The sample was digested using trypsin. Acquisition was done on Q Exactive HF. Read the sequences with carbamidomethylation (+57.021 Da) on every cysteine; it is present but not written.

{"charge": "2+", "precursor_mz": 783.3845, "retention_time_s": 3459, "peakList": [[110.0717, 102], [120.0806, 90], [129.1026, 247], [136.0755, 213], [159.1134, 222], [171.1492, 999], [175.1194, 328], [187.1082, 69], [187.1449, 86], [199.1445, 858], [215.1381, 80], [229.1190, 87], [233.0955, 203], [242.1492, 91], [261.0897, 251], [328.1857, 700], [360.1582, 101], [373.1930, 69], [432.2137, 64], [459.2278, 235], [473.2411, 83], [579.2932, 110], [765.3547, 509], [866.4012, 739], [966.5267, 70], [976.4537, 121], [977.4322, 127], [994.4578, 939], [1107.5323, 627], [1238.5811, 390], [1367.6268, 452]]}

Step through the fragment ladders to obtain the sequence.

With m/z 783.3845 and charge 2+, the precursor has a neutral mass of 1564.754 Da.

Series: y; read from: C-terminus; start: water plus a proton (19.018):
y1 175.1194: +156.1016 = R
y? 579.2932: +404.1738 = a gap that this step does not resolve
y? 765.3547: +186.0615 = a gap that fits W, or A + D, or E + G (order open)
y? 866.4012: +101.0465 = T
y? 994.4578: +128.0566 = Q
y? 1107.5323: +113.0745 = L/I
y? 1238.5811: +131.0488 = M
y? 1367.6268: +129.0457 = E
Gap from the last y ion to MH+: 198.13 = maybe V + V

b series, N-terminal end first, starting from the mass of a proton (1.007):
b2 199.1445: +198.1372 = maybe V + V
b3 328.1857: +129.0412 = E
b4 459.2278: +131.0421 = M

Reading, N- to C-terminus: (198.1372 Da)EMLQT(186.0615 Da)(404.1738 Da)R (unresolved stretches are given as masses). Read L as L or I.

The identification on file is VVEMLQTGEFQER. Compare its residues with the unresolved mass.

VV accounts for the 198.1372 gap (calc. 198.137).
GE accounts for the 186.0615 gap (calc. 186.064).
FQE accounts for the 404.1738 gap (calc. 404.170).
Whole peptide: calculated 1564.756 Da, measured 1564.754.

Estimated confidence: very strong
Explained peaks: a2 171.1492; y8 994.4578; b2 199.1445; y7 866.4012; b3 328.1857; y9 1107.5323; y6 765.3547; y11 1367.6268; y10 1238.5811; y1 175.1194; internal EM 261.0897; b4 459.2278; internal EM-CO 233.0955; y8-NH3 977.4322; y8-H2O 976.4537; y4 579.2932; internal VEM 360.1582; internal LQ 242.1492; F immonium 120.0806; internal VE 229.1190; internal VEML 473.2411; internal MLQ 373.1930